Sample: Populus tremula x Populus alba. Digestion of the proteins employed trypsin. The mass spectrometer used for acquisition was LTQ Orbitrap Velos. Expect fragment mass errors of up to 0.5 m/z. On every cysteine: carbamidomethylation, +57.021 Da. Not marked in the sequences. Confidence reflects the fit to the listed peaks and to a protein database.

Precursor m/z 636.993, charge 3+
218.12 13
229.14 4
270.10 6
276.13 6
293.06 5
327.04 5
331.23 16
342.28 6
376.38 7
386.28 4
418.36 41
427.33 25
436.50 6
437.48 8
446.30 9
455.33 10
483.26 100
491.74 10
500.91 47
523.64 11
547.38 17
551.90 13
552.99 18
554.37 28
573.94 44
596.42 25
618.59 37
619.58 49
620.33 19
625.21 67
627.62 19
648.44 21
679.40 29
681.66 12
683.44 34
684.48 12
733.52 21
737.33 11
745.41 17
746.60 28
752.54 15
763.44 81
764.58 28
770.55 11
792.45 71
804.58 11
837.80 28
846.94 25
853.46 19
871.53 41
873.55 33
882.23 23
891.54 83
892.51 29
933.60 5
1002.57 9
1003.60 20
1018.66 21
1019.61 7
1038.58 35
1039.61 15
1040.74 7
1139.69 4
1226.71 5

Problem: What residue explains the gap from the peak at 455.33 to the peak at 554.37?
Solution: Difference 99.04, in line with valine (V) (residue mass 99.07).

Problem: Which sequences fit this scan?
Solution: RLNAVESTFQDTESIAK (prob. 0.99)

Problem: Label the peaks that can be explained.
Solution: y2 at 218.12, y3 at 331.23, y4 at 418.36, y5 at 547.38, y6 at 648.44, y7 at 763.44, y8 at 891.54, y8^2+ at 446.30, y9 at 1038.58, y10 at 1139.69, y11 at 1226.71, b4 at 455.33, b5 at 554.37, b6 at 683.44, b6^2+ at 342.28, b7 at 770.55, b8 at 871.53, b8^2+ at 436.50, b9 at 1018.66, b10^2+ at 573.94, b13^2+ at 746.60, b16^2+ at 882.23, y7-18 at 745.41, b7-18 at 752.54, b9-18^2+ at 500.91, a4 or b8-18^2+ at 427.33, b6 iso1 at 684.48, y7 iso1 at 764.58, y8 iso1 at 892.51, b9 iso1 at 1019.61, y9 iso1 at 1039.61

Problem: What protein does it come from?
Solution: NAD(P)-binding domain-containing protein (POPTR_009G037000, A0A2K1Z293, Populus trichocarpa), residues 152 to 168; number of other genes with the same peptide: 3.

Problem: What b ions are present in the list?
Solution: b4, b5, b6, b7, b8, b9, b10, b13 and b16.